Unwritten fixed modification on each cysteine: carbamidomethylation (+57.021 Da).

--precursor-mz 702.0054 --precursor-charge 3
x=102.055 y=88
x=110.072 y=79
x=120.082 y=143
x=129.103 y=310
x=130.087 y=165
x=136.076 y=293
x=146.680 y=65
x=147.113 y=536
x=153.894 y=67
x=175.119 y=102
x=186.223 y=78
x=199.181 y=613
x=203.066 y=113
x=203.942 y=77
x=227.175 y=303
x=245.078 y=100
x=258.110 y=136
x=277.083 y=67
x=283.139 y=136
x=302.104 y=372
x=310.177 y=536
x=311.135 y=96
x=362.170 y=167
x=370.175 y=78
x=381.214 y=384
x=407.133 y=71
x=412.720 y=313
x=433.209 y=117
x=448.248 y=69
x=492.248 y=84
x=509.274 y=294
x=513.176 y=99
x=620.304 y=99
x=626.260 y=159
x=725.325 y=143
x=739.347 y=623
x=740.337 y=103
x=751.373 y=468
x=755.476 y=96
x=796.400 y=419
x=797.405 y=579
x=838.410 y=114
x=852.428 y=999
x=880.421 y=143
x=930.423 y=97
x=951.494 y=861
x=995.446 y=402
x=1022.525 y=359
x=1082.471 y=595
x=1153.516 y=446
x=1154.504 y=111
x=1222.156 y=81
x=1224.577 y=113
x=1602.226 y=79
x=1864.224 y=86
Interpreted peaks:
ion	m/z
imm(E)	102.055
imm(H)	110.072
y1-H2O	129.103
y1-NH3	130.087
imm(Y)	136.076
y1	147.113
a2	199.181
internal-SD	203.066
b2	227.175
internal-DE	245.078
y2	310.177
b6 2+	370.175
y3	381.214
y4-NH3	492.248
y4	509.274
internal-MEHD	513.176
y5-NH3	620.304
b6	739.347
y6	751.373
b7	852.428
y7	880.421
y16-H2O 2+	930.423
b8	951.494
y8	995.446
b9	1022.525
y9	1082.471
y10	1153.516
b11	1224.577
Top hit: ILMEHDIVASDENQQAYK
Reliability: almost certain, 99%
Could also be: none
Molecular formula: C90H142N24O32S
Theoretical neutral mass: 2102.9943 Da
Precursor mass error: +0.0 ppm
Matched intensity: 70%
Bonds covered: 12 of 17
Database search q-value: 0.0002
Measured neutral mass: 2102.994 Da
Residues whose order the peaks leave open: M3-D6, N13-Q14

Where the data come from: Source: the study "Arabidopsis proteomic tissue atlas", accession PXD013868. Sample organism: Arabidopsis thaliana. Experimental condition: strain: Columbia-0; genotype: wild type. Proteins were cut into peptides with trypsin. Spectra were recorded on Q Exactive HF using HCD fragmentation.